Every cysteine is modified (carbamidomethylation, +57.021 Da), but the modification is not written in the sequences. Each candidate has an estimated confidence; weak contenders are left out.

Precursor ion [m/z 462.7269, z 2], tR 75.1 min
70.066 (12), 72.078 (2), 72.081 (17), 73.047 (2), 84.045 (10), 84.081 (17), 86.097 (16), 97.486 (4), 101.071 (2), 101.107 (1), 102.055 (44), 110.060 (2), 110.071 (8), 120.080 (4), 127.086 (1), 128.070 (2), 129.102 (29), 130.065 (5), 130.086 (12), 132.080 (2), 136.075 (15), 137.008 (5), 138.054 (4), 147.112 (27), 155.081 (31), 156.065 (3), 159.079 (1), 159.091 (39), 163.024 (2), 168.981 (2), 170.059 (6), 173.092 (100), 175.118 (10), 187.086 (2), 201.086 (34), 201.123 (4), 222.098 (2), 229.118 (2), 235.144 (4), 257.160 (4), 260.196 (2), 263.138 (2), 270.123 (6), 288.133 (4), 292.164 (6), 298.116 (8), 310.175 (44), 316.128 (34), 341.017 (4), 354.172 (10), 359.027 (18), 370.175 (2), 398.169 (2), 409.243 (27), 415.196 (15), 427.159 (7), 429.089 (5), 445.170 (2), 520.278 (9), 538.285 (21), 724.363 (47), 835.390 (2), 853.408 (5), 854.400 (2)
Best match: AEWEVYK (0.99)
Formula: C44H61N9O13
Error: +0.4 ppm
Backbone bonds with an ion: 6 of 6
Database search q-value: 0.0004
Neutral mass: 923.439 Da
Order taken from the database: none
Ions assigned: 147.11 y1 | 310.18 y2 | 409.24 y3 | 538.29 y4 | 724.36 y5 | 853.41 y6 | 201.09 b2 | 129.10 y1-H2O | 130.09 y1-NH3 | 292.16 y2-H2O | 520.28 y4-H2O | 354.17 y5-NH3 2+ | 835.39 y6-H2O | 173.09 a2 | 201.12 internal EV-CO | 229.12 internal EV | 235.14 internal VY-CO | 263.14 internal VY | 288.13 internal EW-CO | 298.12 internal EW-H2O | 316.13 internal EW | 415.20 internal WEV | 427.16 internal EWE-H2O | 445.17 internal EWE | 72.08 immonium V | 84.05 immonium E-H2O | 84.08 immonium K-NH3 | 101.11 immonium K | 102.06 immonium E | 136.08 immonium Y | 159.09 immonium W

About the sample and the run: Species in the dataset: Macaca mulatta and Rattus norvegicus. Sample conditions: material: dorsolateral prefrontal cortex; time: 15.5 years of age; age group: young; extract: heat-stable fraction, total lysate (unenriched). The peptides come from proteins digested with trypsin. Acquisition was done on Q Exactive.